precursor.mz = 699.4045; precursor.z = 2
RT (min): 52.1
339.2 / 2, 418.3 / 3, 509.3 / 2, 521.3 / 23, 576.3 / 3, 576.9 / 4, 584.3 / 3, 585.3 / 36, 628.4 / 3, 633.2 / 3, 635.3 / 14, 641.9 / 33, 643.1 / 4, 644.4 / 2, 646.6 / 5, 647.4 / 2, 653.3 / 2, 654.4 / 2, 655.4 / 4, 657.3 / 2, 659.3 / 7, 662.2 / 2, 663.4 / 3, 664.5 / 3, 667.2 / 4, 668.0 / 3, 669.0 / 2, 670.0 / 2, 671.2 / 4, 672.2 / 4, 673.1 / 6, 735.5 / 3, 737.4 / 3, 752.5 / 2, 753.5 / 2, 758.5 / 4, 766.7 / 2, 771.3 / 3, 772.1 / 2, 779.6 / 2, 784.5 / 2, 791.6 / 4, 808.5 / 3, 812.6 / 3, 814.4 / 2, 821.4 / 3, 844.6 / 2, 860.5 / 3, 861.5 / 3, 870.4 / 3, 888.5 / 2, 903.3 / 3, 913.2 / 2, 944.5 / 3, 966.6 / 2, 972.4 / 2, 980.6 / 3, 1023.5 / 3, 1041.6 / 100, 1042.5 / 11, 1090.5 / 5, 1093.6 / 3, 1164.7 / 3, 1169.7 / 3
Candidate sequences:
1. DLKPE(cam)NLLLASK 90%
Molecular formula: C62H108N16O20 | Calculated mass: 1396.7926 Da | Precursor mass error: +1.3 ppm | Measured neutral mass: 1396.794 Da | Order taken from the database: S11-K12
Identified fragments: 418.3 y4+ | 644.4 y6+ | 758.5 y7+ | 944.5 y8+ | 1041.6 y9+ | 521.3 y9++ | 1169.7 y10+ | 585.3 y10++ | 641.9 y11++ | 980.6 b8+ | 1093.6 b9+ | 1164.7 b10+ | 1023.5 y9-H2O+ | 339.2 b3-H2O+ | 737.4 b6-NH3+ | 1042.5 y9+ isotope

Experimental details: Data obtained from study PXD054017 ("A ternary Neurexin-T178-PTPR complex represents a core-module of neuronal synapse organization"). The study covers Mus musculus and Rattus norvegicus. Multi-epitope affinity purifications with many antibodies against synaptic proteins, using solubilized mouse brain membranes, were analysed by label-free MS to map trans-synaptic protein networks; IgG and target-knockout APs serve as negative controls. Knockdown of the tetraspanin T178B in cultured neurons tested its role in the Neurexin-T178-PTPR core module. The proteins were cleaved with trypsin. MS2 resolution: low (0.5 m/z tolerance).